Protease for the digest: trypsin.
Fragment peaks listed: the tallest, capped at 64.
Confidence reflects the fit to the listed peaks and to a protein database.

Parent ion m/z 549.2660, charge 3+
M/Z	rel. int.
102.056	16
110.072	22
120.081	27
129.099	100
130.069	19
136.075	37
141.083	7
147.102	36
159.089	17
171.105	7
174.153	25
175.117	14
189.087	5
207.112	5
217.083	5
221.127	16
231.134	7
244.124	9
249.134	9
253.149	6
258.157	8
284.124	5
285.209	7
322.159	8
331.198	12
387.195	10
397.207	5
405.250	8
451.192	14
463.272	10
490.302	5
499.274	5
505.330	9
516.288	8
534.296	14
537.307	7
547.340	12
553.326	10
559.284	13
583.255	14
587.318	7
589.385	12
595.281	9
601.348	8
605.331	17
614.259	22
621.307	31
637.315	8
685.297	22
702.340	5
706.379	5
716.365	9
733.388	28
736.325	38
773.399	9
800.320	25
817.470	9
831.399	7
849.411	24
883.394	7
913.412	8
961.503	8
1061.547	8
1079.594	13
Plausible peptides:
  KYIEAQLDAYEM[+15.9949]R [99%]
PTMs: oxidation on M12
Theoretical neutral mass: 1644.7818 Da
Bonds covered: 10 of 12
Neutral mass: 1644.776 Da
Residues whose order the peaks leave open: K1-I3
Peak labels: 102.056 is immonium E, 136.075 is immonium Y, 175.117 is y1, 258.157 is y2-CH4SO, 322.159 is y2, 405.250 is b3, 451.192 is y3, 516.288 is b4-H2O, 534.296 is b4, 587.318 is b5-H2O, 605.331 is b5, 614.259 is y4, 685.297 is y5, 716.365 is b6-NH3, 733.388 is b6, 736.325 is y6-CH4SO, 800.320 is y6, 849.411 is y7-CH4SO, 913.412 is y7, 961.503 is b8